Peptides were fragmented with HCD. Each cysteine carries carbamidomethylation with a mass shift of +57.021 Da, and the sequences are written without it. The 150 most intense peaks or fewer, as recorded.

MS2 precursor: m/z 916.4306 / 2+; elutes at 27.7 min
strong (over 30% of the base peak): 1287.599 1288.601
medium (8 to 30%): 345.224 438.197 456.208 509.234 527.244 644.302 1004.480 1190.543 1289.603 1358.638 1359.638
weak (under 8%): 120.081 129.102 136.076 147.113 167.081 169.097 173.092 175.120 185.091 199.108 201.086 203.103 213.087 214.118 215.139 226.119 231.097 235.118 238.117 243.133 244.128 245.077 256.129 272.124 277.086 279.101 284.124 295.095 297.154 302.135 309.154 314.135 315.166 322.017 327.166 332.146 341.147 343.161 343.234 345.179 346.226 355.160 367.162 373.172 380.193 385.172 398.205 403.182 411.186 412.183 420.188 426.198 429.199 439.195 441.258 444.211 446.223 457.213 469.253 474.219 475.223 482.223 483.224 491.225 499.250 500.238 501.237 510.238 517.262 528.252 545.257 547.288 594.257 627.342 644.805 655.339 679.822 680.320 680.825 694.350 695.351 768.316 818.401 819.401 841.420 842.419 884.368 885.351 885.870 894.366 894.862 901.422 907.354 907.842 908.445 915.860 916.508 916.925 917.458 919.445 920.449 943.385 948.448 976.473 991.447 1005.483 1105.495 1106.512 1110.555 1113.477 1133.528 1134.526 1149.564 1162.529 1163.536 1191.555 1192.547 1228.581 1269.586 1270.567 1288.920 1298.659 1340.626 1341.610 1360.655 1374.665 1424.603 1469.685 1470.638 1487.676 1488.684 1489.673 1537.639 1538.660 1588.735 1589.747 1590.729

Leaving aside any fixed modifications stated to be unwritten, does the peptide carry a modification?
No.

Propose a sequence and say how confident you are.
1) AATTEAPGEYFFSDGIR (secure)

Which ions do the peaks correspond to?
y11	1287.60
y11 13C	1288.60
y12	1358.64
y12 13C	1359.64
y3	345.22
y11 13C2	1289.60
y11^2	644.30
b5-18	456.21
y8	1004.48
b6-18	527.24
y10	1190.54
y11^2 13C	644.81
b4-18	327.17
y13	1487.68
b5	474.22
y13 13C	1488.68
y7	841.42
internal TE	231.10
y8 13C	1005.48
y6	694.35
internal TEA	302.14
y10 13C	1191.56
internal PGE	284.12
y12^2	679.82
b6	545.26
internal TT-18	185.09
b3-18	226.12
internal ATTE	403.18
y14	1588.74
b3	244.13
y12^2 13C	680.32
y5	547.29
y1	175.12
y11-17	1270.57
internal TTE-18	314.14
internal EAPG	355.16
y3 13C	346.23
y7 13C	842.42
y9	1133.53
b5-18 13C	457.21
y14 13C	1589.75
y11-18	1269.59
immonium F	120.08
y12-18	1340.63
internal SDGI	373.17
internal TTE	332.15
a6	517.26
b6-18 13C	528.25
internal TT	203.10
b4	345.18
internal TE-18	213.09
y6 13C	695.35
y9 13C	1134.53
immonium Y	136.08
y13-18	1469.69
a5	446.22
internal EA	201.09
b5 13C	475.22
internal AT	173.09
b10	991.45
internal PGEYF	594.26
y12-17	1341.61
y13-17	1470.64
y12^2 13C2	680.83
internal AP	169.10

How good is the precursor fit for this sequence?
From the calculated m/z, 916.4285, an error of +2.3 ppm follows.

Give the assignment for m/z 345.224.
m/z 345.224 is y3: the last 3 residues (GIR), charge 1+.